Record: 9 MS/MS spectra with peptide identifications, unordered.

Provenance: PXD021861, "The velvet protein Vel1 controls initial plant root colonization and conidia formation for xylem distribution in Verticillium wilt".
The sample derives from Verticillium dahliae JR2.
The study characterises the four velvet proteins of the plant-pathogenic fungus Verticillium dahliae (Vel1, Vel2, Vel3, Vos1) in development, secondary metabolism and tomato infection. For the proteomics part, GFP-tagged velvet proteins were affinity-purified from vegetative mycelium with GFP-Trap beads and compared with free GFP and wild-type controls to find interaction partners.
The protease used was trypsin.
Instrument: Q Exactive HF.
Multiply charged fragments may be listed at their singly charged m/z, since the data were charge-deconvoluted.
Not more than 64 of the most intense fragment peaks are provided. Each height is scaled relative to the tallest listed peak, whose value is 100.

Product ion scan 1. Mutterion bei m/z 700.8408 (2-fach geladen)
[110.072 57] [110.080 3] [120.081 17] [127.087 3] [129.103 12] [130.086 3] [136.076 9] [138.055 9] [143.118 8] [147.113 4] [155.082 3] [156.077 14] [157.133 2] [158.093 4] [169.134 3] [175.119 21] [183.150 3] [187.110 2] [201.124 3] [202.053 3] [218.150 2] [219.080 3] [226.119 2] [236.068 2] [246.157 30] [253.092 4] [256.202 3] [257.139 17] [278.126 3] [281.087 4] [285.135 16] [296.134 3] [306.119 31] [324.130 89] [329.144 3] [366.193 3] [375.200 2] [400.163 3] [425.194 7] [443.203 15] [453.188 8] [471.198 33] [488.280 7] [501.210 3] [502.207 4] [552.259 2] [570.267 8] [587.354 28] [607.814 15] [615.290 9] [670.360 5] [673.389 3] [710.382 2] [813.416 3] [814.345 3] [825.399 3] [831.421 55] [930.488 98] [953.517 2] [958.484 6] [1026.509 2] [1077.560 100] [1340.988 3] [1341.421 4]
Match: ADHFVEDVLEAR (very strong, 99%)
Modifications: none | Monoisotopic mass: 1399.6732 Da | Observed mass: 1399.667 Da
Interpreted peaks:
[110.072 57][immonium H] [110.080 3][?] [120.081 17][immonium F] [127.087 3][?] [129.103 12][?] [130.086 3][?] [136.076 9][?] [138.055 9][?] [143.118 8][?] [147.113 4][?] [155.082 3][?] [156.077 14][?] [157.133 2][?] [158.093 4][y_1-NH3] [169.134 3][?] [175.119 21][y_1] [183.150 3][?] [187.110 2][?] [201.124 3][?] [202.053 3][?] [218.150 2][?] [219.080 3][?] [226.119 2][?] [236.068 2][?] [246.157 30][y_2] [253.092 4][int DH] [256.202 3][?] [257.139 17][int HF-CO] [278.126 3][?] [281.087 4][?] [285.135 16][int HF] [296.134 3][a_3] [306.119 31][b_3-H2O] [324.130 89][b_3] [329.144 3][?] [366.193 3][?] [375.200 2][y_3] [400.163 3][int DHF] [425.194 7][?] [443.203 15][a_4] [453.188 8][b_4-H2O] [471.198 33][b_4] [488.280 7][y_4] [501.210 3][?] [502.207 4][?] [552.259 2][b_5-H2O] [570.267 8][b_5] [587.354 28][y_5] [607.814 15][y_10(2+)] [615.290 9][?] [670.360 5][?] [673.389 3][?] [710.382 2][?] [813.416 3][y_7-H2O] [814.345 3][b_7] [825.399 3][?] [831.421 55][y_7] [930.488 98][y_8] [953.517 2][?] [958.484 6][?] [1026.509 2][?] [1077.560 100][y_9] [1340.988 3][?] [1341.421 4][?]

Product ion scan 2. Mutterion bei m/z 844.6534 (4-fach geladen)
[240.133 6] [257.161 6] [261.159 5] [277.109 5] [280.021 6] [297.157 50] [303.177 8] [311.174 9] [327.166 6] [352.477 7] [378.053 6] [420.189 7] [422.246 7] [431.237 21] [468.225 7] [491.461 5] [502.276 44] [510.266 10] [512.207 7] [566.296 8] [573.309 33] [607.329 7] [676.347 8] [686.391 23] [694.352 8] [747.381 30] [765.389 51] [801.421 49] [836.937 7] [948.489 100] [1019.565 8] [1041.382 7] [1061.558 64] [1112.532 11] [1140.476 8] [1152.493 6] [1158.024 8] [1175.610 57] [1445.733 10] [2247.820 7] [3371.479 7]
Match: QAPSAPAAAPAQPAGGDNAGDDGNVNLFDLAAQQR (strong, 90%)
Modifications: none | Monoisotopic mass: 3374.5876 Da | Observed mass: 3374.584 Da
Interpreted peaks:
[240.133 6][int APA] [257.161 6][?] [261.159 5][int LF] [277.109 5][?] [280.021 6][?] [297.157 50][b_3] [303.177 8][y_2] [311.174 9][?] [327.166 6][int APSA] [352.477 7][?] [378.053 6][?] [420.189 7][?] [422.246 7][?] [431.237 21][y_3] [468.225 7][?] [491.461 5][?] [502.276 44][y_4] [510.266 10][?] [512.207 7][int PAGGDN] [566.296 8][?] [573.309 33][y_5] [607.329 7][?] [676.347 8][b_8-H2O] [686.391 23][y_6] [694.352 8][b_8] [747.381 30][b_9-H2O] [765.389 51][b_9] [801.421 49][y_7] [836.937 7][?] [948.489 100][y_8] [1019.565 8][?] [1041.382 7][?] [1061.558 64][b_12] [1112.532 11][?] [1140.476 8][?] [1152.493 6][?] [1158.024 8][y_23(2+)] [1175.610 57][y_10] [1445.733 10][y_13] [2247.820 7][?] [3371.479 7][?]

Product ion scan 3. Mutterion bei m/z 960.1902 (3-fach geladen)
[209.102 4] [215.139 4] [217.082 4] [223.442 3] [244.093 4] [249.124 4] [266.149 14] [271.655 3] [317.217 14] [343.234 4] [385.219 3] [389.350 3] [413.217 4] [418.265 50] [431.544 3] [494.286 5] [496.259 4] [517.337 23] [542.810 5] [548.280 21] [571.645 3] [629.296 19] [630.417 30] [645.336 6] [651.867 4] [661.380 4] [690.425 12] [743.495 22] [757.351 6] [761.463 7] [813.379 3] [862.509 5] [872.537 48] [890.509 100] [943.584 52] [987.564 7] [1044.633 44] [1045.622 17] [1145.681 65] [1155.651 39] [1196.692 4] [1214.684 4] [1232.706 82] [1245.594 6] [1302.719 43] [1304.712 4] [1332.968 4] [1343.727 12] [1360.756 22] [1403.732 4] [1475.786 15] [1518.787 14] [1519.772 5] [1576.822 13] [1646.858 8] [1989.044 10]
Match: KTLPIHAEPPAFTDQSTTAEILVTGIK (very strong, 99%)
Modifications: none | Monoisotopic mass: 2877.5488 Da | Observed mass: 2877.549 Da
Interpreted peaks:
[209.102 4][int HA] [215.139 4][int TL] [217.082 4][int TD] [223.442 3][?] [244.093 4][int DQ] [249.124 4][int FT] [266.149 14][int PPA] [271.655 3][?] [317.217 14][y_3] [343.234 4][b_3] [385.219 3][?] [389.350 3][?] [413.217 4][int PPAF] [418.265 50][y_4] [431.544 3][?] [494.286 5][b_9(2+)] [496.259 4][?] [517.337 23][y_5] [542.810 5][b_10(2+)] [548.280 21][int PIHAE] [571.645 3][?] [629.296 19][int PPAFTD] [630.417 30][y_6] [645.336 6][int PIHAEP] [651.867 4][b_12(2+)] [661.380 4][?] [690.425 12][b_6] [743.495 22][y_7] [757.351 6][?] [761.463 7][b_7] [813.379 3][?] [862.509 5][a_8] [872.537 48][y_8] [890.509 100][b_8] [943.584 52][y_9] [987.564 7][b_9] [1044.633 44][y_10] [1045.622 17][?] [1145.681 65][y_11] [1155.651 39][b_11] [1196.692 4][?] [1214.684 4][y_12-H2O] [1232.706 82][y_12] [1245.594 6][?] [1302.719 43][b_12] [1304.712 4][?] [1332.968 4][?] [1343.727 12][y_13-NH3] [1360.756 22][y_13] [1403.732 4][?] [1475.786 15][y_14] [1518.787 14][b_14] [1519.772 5][?] [1576.822 13][y_15] [1646.858 8][b_15] [1989.044 10][y_19]

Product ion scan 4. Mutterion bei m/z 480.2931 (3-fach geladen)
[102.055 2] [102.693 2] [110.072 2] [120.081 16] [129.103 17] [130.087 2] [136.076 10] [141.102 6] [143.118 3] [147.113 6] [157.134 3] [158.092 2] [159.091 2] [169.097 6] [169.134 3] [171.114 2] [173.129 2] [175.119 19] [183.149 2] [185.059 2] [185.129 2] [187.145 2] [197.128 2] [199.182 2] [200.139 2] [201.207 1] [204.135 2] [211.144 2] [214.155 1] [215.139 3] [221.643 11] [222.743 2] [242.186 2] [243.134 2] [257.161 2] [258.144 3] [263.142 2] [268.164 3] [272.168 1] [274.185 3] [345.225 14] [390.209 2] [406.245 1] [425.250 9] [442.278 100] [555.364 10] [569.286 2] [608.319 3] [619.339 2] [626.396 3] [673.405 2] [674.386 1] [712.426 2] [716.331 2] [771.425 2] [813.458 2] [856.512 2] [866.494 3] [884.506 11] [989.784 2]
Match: LKLLEDTALPAVR (very strong, 98%)
Modifications: none | Monoisotopic mass: 1437.8555 Da | Observed mass: 1437.857 Da
Interpreted peaks:
[102.055 2][immonium E] [102.693 2][?] [110.072 2][?] [120.081 16][?] [129.103 17][?] [130.087 2][?] [136.076 10][?] [141.102 6][int PA-CO] [143.118 3][int AV-CO] [147.113 6][?] [157.134 3][int AL-CO] [158.092 2][y_1-NH3] [159.091 2][?] [169.097 6][int PA] [169.134 3][b_3-H2O(2+)] [171.114 2][int AV] [173.129 2][?] [175.119 19][y_1] [183.149 2][int LP-CO] [185.059 2][?] [185.129 2][int AL] [187.145 2][?] [197.128 2][?] [199.182 2][?] [200.139 2][?] [201.207 1][?] [204.135 2][?] [211.144 2][int LP] [214.155 1][?] [215.139 3][int LE-CO] [221.643 11][y_4(2+)] [222.743 2][?] [242.186 2][b_2] [243.134 2][int LE] [257.161 2][y_2-NH3] [258.144 3][?] [263.142 2][?] [268.164 3][int PAV] [272.168 1][?] [274.185 3][y_2] [345.225 14][y_3] [390.209 2][?] [406.245 1][?] [425.250 9][y_4-NH3] [442.278 100][y_4] [555.364 10][y_5] [569.286 2][?] [608.319 3][?] [619.339 2][?] [626.396 3][y_6] [673.405 2][?] [674.386 1][?] [712.426 2][b_6] [716.331 2][?] [771.425 2][?] [813.458 2][b_7] [856.512 2][a_8] [866.494 3][b_8-H2O] [884.506 11][b_8] [989.784 2][?]

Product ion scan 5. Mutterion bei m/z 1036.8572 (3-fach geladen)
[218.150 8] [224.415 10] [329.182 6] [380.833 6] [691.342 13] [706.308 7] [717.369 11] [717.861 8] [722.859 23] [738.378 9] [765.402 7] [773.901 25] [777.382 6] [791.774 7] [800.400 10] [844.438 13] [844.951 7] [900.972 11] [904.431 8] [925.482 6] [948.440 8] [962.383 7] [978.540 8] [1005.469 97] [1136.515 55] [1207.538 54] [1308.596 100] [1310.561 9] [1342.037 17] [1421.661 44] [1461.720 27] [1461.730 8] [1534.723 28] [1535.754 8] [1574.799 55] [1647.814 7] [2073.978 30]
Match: KLFQEEEKDTNVIILTAMGEQC[Carbamidomethyl]AIEAK (strong, 90%)
Modifications: carbamidomethylation on C22 | Monoisotopic mass: 3107.5519 Da | Observed mass: 3107.550 Da
Interpreted peaks:
[218.150 8][y_2] [224.415 10][?] [329.182 6][y_3-H2O] [380.833 6][?] [691.342 13][y_6] [706.308 7][?] [717.369 11][?] [717.861 8][?] [722.859 23][b_12-NH3(2+)] [738.378 9][?] [765.402 7][?] [773.901 25][?] [777.382 6][?] [791.774 7][?] [800.400 10][?] [844.438 13][b_14(2+)] [844.951 7][?] [900.972 11][?] [904.431 8][b_7] [925.482 6][?] [948.440 8][y_8] [962.383 7][?] [978.540 8][?] [1005.469 97][y_9] [1136.515 55][y_10] [1207.538 54][y_11] [1308.596 100][y_12] [1310.561 9][?] [1342.037 17][?] [1421.661 44][y_13] [1461.720 27][b_12] [1461.730 8][?] [1534.723 28][?] [1535.754 8][?] [1574.799 55][b_13] [1647.814 7][y_15] [2073.978 30][?]

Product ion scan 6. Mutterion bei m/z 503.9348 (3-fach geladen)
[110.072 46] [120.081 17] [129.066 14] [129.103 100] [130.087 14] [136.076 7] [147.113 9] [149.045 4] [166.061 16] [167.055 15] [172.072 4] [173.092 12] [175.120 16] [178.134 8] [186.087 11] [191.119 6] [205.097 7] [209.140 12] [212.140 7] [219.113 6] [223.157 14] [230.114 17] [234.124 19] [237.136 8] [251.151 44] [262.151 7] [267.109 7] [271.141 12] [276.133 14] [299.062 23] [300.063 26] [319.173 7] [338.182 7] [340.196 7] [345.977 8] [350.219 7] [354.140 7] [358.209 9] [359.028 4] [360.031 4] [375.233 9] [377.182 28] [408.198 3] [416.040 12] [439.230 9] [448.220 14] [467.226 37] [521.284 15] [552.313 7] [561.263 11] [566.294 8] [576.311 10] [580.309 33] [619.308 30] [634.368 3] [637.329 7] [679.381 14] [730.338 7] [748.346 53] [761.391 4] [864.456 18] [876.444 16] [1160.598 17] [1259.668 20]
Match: LHVGNLKEDEISR (strong, 90%)
Modifications: none | Monoisotopic mass: 1508.7947 Da | Observed mass: 1508.783 Da
Interpreted peaks:
[110.072 46][immonium H] [120.081 17][?] [129.066 14][?] [129.103 100][?] [130.087 14][?] [136.076 7][?] [147.113 9][?] [149.045 4][?] [166.061 16][?] [167.055 15][?] [172.072 4][?] [173.092 12][?] [175.120 16][y_1] [178.134 8][?] [186.087 11][?] [191.119 6][?] [205.097 7][?] [209.140 12][?] [212.140 7][?] [219.113 6][?] [223.157 14][a_2] [230.114 17][?] [234.124 19][?] [237.136 8][?] [251.151 44][b_2] [262.151 7][y_2] [267.109 7][?] [271.141 12][int VGN] [276.133 14][?] [299.062 23][?] [300.063 26][?] [319.173 7][?] [338.182 7][?] [340.196 7][?] [345.977 8][?] [350.219 7][b_3] [354.140 7][?] [358.209 9][y_3-NH3] [359.028 4][?] [360.031 4][?] [375.233 9][y_3] [377.182 28][?] [408.198 3][int HVGN] [416.040 12][?] [439.230 9][?] [448.220 14][?] [467.226 37][?] [521.284 15][b_5] [552.313 7][?] [561.263 11][?] [566.294 8][?] [576.311 10][?] [580.309 33][?] [619.308 30][y_5] [634.368 3][b_6] [637.329 7][?] [679.381 14][?] [730.338 7][y_6-H2O] [748.346 53][y_6] [761.391 4][?] [864.456 18][?] [876.444 16][y_7] [1160.598 17][y_10] [1259.668 20][y_11]

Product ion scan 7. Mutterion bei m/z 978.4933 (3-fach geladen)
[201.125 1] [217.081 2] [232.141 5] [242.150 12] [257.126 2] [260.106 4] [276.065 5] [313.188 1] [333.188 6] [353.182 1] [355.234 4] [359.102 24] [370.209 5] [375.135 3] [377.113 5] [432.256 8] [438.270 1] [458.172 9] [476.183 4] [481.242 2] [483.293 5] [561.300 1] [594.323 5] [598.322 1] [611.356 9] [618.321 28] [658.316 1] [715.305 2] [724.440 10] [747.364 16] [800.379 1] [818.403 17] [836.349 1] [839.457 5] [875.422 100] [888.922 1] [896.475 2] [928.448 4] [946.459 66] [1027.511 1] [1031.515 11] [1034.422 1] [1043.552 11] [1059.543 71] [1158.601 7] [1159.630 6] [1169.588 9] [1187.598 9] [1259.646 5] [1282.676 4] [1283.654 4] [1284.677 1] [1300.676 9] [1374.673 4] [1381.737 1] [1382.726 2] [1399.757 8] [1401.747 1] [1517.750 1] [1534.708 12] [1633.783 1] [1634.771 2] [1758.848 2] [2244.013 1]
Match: IQLGAQIDGFGSIVC[Carbamidomethyl]DTVIAGAEGEVTGR (very strong, 99%)
Modifications: carbamidomethylation on C15 | Monoisotopic mass: 2932.4600 Da | Observed mass: 2932.458 Da
Interpreted peaks:
[201.125 1][int SI] [217.081 2][int DT] [232.141 5][y_2] [242.150 12][b_2] [257.126 2][int GAQ] [260.106 4][int VC[Carbamidomethyl]] [276.065 5][int C[Carbamidomethyl]D] [313.188 1][int AQI] [333.188 6][y_3] [353.182 1][?] [355.234 4][b_3] [359.102 24][int C[Carbamidomethyl]DT-H2O] [370.209 5][int QLGA] [375.135 3][int VC[Carbamidomethyl]D] [377.113 5][int C[Carbamidomethyl]DT] [432.256 8][y_4] [438.270 1][?] [458.172 9][?] [476.183 4][int VC[Carbamidomethyl]DT] [481.242 2][?] [483.293 5][b_5] [561.300 1][y_5] [594.323 5][b_6-NH3] [598.322 1][?] [611.356 9][b_6] [618.321 28][y_6] [658.316 1][?] [715.305 2][?] [724.440 10][b_7] [747.364 16][y_7] [800.379 1][y_8-H2O] [818.403 17][y_8] [836.349 1][?] [839.457 5][b_8] [875.422 100][y_9] [888.922 1][?] [896.475 2][b_9] [928.448 4][y_10-H2O] [946.459 66][y_10] [1027.511 1][?] [1031.515 11][?] [1034.422 1][?] [1043.552 11][b_10] [1059.543 71][y_11] [1158.601 7][y_12] [1159.630 6][?] [1169.588 9][b_12-H2O] [1187.598 9][b_12] [1259.646 5][y_13] [1282.676 4][b_13-H2O] [1283.654 4][b_13-NH3] [1284.677 1][?] [1300.676 9][b_13] [1374.673 4][y_14] [1381.737 1][b_14-H2O] [1382.726 2][b_14-NH3] [1399.757 8][b_14] [1401.747 1][?] [1517.750 1][?] [1534.708 12][y_15] [1633.783 1][y_16] [1634.771 2][?] [1758.848 2][b_17-NH3] [2244.013 1][?]

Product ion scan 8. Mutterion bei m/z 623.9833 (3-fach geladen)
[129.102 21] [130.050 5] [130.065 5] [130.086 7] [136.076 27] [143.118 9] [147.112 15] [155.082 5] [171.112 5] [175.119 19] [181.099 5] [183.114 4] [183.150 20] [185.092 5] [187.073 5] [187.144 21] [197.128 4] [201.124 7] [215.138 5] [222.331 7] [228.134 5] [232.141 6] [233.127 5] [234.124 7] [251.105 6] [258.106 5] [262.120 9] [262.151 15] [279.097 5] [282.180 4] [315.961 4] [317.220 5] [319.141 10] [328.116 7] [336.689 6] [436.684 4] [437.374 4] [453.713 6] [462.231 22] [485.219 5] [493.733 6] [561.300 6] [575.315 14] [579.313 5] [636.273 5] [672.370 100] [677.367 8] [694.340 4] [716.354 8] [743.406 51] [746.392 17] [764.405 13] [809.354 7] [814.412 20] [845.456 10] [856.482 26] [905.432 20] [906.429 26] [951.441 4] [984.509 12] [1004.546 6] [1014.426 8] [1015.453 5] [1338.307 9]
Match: GPFNSHNPYIAPIAESR (strong, 90%)
Modifications: none | Monoisotopic mass: 1868.9169 Da | Observed mass: 1868.928 Da
Interpreted peaks:
[129.102 21][?] [130.050 5][?] [130.065 5][?] [130.086 7][?] [136.076 27][immonium Y] [143.118 9][?] [147.112 15][?] [155.082 5][b_2] [171.112 5][?] [175.119 19][y_1] [181.099 5][?] [183.114 4][?] [183.150 20][?] [185.092 5][?] [187.073 5][?] [187.144 21][?] [197.128 4][?] [201.124 7][?] [215.138 5][?] [222.331 7][?] [228.134 5][?] [232.141 6][?] [233.127 5][?] [234.124 7][int FN-CO] [251.105 6][?] [258.106 5][?] [262.120 9][int FN] [262.151 15][y_2] [279.097 5][?] [282.180 4][int IAP] [315.961 4][?] [317.220 5][?] [319.141 10][?] [328.116 7][?] [336.689 6][y_6(2+)] [436.684 4][?] [437.374 4][?] [453.713 6][?] [462.231 22][y_4] [485.219 5][b_5-H2O] [493.733 6][?] [561.300 6][?] [575.315 14][y_5] [579.313 5][?] [636.273 5][?] [672.370 100][y_6] [677.367 8][?] [694.340 4][?] [716.354 8][?] [743.406 51][y_7] [746.392 17][?] [764.405 13][?] [809.354 7][?] [814.412 20][?] [845.456 10][?] [856.482 26][y_8] [905.432 20][?] [906.429 26][?] [951.441 4][?] [984.509 12][?] [1004.546 6][?] [1014.426 8][?] [1015.453 5][?] [1338.307 9][?]

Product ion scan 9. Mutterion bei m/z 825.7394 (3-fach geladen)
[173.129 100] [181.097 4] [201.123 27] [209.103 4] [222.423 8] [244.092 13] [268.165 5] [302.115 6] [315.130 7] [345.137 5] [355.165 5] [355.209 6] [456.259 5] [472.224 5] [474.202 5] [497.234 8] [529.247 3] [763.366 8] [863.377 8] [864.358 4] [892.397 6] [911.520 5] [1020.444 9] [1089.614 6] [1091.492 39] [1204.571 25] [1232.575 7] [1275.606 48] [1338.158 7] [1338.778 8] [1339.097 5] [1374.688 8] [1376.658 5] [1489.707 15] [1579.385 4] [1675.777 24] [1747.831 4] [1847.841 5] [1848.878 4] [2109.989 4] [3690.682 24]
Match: TVGDAALTAWDVALAQEC[Carbamidomethyl]FTHAK (very strong, 99%)
Modifications: carbamidomethylation on C18 | Monoisotopic mass: 2474.1900 Da | Observed mass: 2474.196 Da
Interpreted peaks:
[173.129 100][a_2] [181.097 4][?] [201.123 27][b_2] [209.103 4][int HA] [222.423 8][?] [244.092 13][int GDA] [268.165 5][?] [302.115 6][int WD] [315.130 7][int GDAA] [345.137 5][?] [355.165 5][b_4-H2O] [355.209 6][y_3] [456.259 5][y_4] [472.224 5][?] [474.202 5][?] [497.234 8][b_6-H2O] [529.247 3][?] [763.366 8][y_6] [863.377 8][?] [864.358 4][?] [892.397 6][y_7] [911.520 5][?] [1020.444 9][y_8] [1089.614 6][?] [1091.492 39][y_9] [1204.571 25][y_10] [1232.575 7][?] [1275.606 48][y_11] [1338.158 7][?] [1338.778 8][?] [1339.097 5][?] [1374.688 8][y_12] [1376.658 5][?] [1489.707 15][y_13] [1579.385 4][?] [1675.777 24][y_14] [1747.831 4][?] [1847.841 5][y_16] [1848.878 4][?] [2109.989 4][?] [3690.682 24][?]